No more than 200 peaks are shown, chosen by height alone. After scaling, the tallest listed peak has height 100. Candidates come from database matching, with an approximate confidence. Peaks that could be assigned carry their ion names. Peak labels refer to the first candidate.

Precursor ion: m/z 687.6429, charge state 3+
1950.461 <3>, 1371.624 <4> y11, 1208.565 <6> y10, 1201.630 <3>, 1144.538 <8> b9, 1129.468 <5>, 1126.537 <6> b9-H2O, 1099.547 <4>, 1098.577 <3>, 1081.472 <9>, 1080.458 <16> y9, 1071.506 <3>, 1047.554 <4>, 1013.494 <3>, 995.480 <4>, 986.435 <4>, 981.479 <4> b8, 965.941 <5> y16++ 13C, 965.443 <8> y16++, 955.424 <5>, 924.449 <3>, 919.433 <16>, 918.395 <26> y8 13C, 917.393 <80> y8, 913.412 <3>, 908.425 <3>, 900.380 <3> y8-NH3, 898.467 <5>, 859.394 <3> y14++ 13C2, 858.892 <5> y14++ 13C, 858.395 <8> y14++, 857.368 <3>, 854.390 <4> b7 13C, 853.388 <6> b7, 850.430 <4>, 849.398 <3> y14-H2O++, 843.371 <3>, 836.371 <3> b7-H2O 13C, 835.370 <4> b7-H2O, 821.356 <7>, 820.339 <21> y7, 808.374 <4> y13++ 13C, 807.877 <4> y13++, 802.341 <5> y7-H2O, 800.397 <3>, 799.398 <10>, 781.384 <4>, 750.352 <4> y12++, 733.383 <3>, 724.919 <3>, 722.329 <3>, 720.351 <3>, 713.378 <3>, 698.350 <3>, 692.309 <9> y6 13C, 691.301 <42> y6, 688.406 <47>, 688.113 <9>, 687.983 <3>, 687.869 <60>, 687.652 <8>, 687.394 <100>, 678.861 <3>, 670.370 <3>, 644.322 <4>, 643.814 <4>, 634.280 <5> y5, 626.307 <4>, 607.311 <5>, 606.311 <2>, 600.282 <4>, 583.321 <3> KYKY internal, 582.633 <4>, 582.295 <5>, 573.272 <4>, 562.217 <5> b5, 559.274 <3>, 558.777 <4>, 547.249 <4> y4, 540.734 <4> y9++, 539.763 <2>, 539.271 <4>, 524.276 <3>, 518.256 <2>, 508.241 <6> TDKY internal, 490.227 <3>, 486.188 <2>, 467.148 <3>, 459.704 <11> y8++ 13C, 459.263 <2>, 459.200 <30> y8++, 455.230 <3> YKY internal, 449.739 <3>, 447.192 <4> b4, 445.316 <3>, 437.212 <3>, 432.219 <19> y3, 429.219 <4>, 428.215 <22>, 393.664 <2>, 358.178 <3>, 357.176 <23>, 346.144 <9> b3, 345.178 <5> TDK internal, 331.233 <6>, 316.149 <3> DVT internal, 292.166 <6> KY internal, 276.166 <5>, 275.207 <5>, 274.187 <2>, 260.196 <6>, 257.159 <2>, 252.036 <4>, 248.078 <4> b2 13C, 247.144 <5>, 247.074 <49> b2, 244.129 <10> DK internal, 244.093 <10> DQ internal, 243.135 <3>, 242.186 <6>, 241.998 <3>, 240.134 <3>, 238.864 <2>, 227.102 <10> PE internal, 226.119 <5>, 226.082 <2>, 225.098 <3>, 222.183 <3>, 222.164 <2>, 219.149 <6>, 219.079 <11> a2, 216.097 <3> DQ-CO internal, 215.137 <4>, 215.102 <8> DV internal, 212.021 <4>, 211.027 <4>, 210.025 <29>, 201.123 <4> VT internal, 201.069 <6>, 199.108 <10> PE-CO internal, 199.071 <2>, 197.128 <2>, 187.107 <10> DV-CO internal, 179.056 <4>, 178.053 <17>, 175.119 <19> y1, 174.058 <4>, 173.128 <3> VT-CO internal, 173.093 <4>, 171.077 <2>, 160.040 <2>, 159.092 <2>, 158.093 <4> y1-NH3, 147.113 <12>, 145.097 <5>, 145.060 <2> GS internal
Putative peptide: MDVTDKYKYPEGSDQER
ID confidence: 0.99
Mods: none; Mass error: -4.3 ppm; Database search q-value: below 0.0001; Precursor neutral mass: 2059.907 Da

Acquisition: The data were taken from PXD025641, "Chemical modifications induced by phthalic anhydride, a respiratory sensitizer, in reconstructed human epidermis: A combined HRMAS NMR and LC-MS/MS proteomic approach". Organism: Homo sapiens. Sample conditions: material: reconstructed human epidermis; treatment: phthalic anhydride (13C). Proteolysis: trypsin. Data acquired on Q Exactive HF.